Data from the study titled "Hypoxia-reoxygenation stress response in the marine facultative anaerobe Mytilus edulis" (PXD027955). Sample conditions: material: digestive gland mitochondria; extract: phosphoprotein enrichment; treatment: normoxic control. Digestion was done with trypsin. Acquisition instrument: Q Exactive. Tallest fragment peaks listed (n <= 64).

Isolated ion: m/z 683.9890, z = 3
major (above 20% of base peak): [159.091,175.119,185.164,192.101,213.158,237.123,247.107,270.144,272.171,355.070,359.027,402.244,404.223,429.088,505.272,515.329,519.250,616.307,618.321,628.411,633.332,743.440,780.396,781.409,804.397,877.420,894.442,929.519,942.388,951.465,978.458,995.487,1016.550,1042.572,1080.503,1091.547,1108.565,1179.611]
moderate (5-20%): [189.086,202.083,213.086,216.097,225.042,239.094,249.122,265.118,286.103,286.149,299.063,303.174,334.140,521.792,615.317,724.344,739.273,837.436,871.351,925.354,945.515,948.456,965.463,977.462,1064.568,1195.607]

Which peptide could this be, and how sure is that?
YTEEFSNALTNFQTTQR
Probability correct: 0.99

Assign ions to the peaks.
175.119 y1; 202.083 int. SN; 216.097 int. TN; 237.123 a2; 247.107 b2-18; 265.118 b2; 286.149 y2-17; 303.174 y2; 404.223 y3; 505.272 y4; 615.317 y5-18; 616.307 y5-17; 633.332 y5; 780.396 y6; 871.351 b7; 877.420 y7-17; 894.442 y7; 925.354 b8-17; 942.388 b8; 978.458 y8-17; 995.487 y8; 1091.547 y9-17; 1108.565 y9; 1179.611 y10

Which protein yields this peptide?
STX7 (MEDL_2461, A0A8S3PSF1), residues 312 to 328.

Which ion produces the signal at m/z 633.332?
The peak at m/z 633.332 is y5: the last 5 residues (QTTQR), charge 1+.

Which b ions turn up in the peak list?
b2, b7 and b8.

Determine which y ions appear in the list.
y1, y2, y3, y4, y5, y6, y7, y8, y9 and y10.